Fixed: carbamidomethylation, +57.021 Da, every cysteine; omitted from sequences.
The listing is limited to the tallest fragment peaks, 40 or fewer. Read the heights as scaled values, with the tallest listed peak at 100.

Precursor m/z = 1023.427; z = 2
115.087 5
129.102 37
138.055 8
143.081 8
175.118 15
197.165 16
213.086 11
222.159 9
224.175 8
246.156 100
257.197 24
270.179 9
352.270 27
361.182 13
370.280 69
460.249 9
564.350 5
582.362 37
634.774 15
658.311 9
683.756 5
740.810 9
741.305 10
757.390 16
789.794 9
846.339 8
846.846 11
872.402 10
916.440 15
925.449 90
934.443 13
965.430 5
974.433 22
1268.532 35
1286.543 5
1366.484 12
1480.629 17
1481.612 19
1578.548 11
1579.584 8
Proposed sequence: KKIPDPDS[Phospho]DDVS[Phospho]EVDAR
ID confidence: 0.99
Also possible: none
Modified residues: phosphorylation on S8 and phosphorylation on S12
Calculated monoisotopic mass: 2044.8392 Da
Share of listed intensity explained: 50%
Protein: SWI/SNF-related matrix-associated actin-dependent regulator of chromatin subfamily A member 4 (SMARCA4, P51532)
Residues: 688-704
Species: Homo sapiens
Precursor neutral mass: 2044.839 Da
Peak assignments: 175.118: y1; 213.086: internal PD; 246.156: y2; 257.197: b2; 352.270: b3-H2O; 361.182: y3; 370.280: b3; 460.249: y4; 564.350: b5-H2O; 582.362: b5; 658.311: y6-H3PO4; 683.756: y12-H3PO4^2; 789.794: y14-H3PO4^2; 846.339: y15-H3PO4^2; 846.846: y15-H3PO4^2 iso1; 872.402: y8-H3PO4; 974.433: p-H3PO4^2

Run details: Source species: Homo sapiens. Sample details: health: multiple myeloma; strain: AMO-1; extract: phosphopeptide enrichment (Fe3+-IMAC). The protease here was trypsin. The fragmentation method was HCD, and the measurements were made on Q Exactive Plus.